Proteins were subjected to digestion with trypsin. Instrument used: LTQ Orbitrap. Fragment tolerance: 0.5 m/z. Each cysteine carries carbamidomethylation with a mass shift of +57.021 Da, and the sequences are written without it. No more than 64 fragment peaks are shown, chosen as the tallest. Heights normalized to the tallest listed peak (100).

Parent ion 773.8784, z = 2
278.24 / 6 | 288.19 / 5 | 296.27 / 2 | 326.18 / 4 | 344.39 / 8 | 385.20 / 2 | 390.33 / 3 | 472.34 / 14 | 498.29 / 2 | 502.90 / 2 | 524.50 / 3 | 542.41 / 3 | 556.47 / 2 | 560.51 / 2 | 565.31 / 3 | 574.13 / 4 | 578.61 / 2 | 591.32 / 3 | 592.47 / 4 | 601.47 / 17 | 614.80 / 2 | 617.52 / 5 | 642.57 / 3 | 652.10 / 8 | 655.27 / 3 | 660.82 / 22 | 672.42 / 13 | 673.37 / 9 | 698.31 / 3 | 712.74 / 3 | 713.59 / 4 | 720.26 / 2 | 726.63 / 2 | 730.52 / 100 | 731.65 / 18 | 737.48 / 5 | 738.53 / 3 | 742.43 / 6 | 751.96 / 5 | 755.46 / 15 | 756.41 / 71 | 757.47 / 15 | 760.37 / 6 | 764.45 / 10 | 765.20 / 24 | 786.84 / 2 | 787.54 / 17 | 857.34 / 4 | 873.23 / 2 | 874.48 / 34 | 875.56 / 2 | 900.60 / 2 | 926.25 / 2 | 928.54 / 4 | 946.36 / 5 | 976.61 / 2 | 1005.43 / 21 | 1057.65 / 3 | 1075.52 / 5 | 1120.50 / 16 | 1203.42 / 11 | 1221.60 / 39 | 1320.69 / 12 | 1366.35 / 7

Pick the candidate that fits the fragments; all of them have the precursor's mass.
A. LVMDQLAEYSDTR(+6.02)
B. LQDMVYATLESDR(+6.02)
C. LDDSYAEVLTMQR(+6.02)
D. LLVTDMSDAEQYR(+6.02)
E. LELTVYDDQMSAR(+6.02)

Choice D (LLVTDMSDAEQYR(+6.02)). Matched ions (b and y): 4 for A, 3 for B, 3 for C, 21 for D and 3 for E.

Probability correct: 0.99
Fragment matches:
344.39	y(2)
472.34	y(3)
524.50	b(5)-H2O
542.41	b(5)
601.47	y(4)
652.10	y(11)-H2O++
660.82	y(11)++
672.42	y(5)
742.43	b(7)-H2O
760.37	b(7)
765.20	parent-H2O++
787.54	y(6)
874.48	y(7)
928.54	b(9)-H2O
946.36	b(9)
1005.43	y(8)
1057.65	b(10)-H2O
1075.52	b(10)
1120.50	y(9)
1203.42	b(11) or y(10)-H2O
1221.60	y(10)
1320.69	y(11)